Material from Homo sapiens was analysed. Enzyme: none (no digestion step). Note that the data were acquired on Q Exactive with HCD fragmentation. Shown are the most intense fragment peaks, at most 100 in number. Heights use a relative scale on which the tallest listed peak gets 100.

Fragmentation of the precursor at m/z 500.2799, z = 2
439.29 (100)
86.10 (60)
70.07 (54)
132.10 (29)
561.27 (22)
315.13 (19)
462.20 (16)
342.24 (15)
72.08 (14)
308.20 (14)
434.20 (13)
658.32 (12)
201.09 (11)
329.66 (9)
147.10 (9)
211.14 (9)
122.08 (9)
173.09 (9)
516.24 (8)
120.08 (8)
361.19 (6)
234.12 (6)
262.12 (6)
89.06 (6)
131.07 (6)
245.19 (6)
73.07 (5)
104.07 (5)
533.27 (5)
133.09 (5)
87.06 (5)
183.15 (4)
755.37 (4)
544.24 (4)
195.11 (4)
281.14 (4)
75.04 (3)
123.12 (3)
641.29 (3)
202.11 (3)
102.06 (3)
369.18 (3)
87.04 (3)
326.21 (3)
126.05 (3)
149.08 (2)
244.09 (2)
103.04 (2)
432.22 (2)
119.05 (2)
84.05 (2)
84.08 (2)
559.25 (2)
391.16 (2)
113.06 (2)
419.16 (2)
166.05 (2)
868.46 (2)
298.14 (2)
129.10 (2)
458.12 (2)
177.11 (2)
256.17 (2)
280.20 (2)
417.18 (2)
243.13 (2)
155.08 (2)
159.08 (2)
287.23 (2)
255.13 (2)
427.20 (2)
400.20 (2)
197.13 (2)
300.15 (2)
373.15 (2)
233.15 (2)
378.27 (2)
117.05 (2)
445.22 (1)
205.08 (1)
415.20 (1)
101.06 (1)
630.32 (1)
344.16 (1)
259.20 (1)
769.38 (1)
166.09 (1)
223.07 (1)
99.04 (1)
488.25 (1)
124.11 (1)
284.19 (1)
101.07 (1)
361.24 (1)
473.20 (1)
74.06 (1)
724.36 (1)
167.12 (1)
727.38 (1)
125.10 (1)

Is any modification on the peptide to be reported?
No.

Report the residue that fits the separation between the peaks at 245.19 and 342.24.
The residue matching the gap of 97.05 is proline (P), residue mass 97.05.

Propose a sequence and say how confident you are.
#1 AENFVPPLL	0.99

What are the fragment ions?
132.10 is y1 +L, 245.19 is y2 +L, 342.24 is y3 +P, 439.29 is y4 +P, 201.09 is b2 +AE, 315.13 is b3 +N, 462.20 is b4 +F, 561.27 is b5 +V, 658.32 is b6 +P, 755.37 is b7 +P, 868.46 is b8 +L, 544.24 is b5-NH3, 641.29 is b6-NH3, 173.09 is a2, 434.20 is a4, 533.27 is a5, 630.32 is a6, 727.38 is a7, 167.12 is internal PP-CO, 183.15 is internal PL-CO, 195.11 is internal PP, 197.13 is internal VP, 211.14 is internal PL, 234.12 is internal NF-CO, 244.09 is internal EN, 262.12 is internal NF, 308.20 is internal PPL, 361.19 is internal NFV, 373.15 is internal ENF-H2O, 391.16 is internal ENF, 70.07 is P immonium, 72.08 is V immonium, 84.05 is E-H2O immonium, 86.10 is L/I immonium, 87.06 is N immonium, 102.06 is E immonium, 120.08 is F immonium